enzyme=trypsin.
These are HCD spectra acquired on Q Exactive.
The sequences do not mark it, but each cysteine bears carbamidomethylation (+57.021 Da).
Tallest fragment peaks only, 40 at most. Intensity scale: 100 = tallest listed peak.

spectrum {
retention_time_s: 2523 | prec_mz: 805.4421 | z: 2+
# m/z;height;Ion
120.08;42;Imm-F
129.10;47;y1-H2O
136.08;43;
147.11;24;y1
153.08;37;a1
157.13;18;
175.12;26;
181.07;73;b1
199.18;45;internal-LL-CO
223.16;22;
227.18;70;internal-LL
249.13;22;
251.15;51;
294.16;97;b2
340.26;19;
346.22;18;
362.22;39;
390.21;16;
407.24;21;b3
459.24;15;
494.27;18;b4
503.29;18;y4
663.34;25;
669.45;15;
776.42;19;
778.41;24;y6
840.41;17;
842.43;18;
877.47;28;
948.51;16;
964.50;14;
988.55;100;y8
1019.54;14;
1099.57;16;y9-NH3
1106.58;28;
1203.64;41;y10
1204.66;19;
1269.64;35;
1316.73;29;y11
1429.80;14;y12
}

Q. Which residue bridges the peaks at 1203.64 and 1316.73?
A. The gap comes to 113.09. The residue that fits is leucine or isoleucine (L/I), residue mass 113.08.

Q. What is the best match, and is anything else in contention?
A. [Carbamyl]-HLLSQPLFQENLK [strong]

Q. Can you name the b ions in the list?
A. b1, b2, b3 and b4.

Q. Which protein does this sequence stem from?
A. ATP-dependent RNA helicase DDX24 (Ddx24, Q9ESV0), residues 794 to 806.

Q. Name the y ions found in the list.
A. y1, y4, y6, y8, y10, y11 and y12.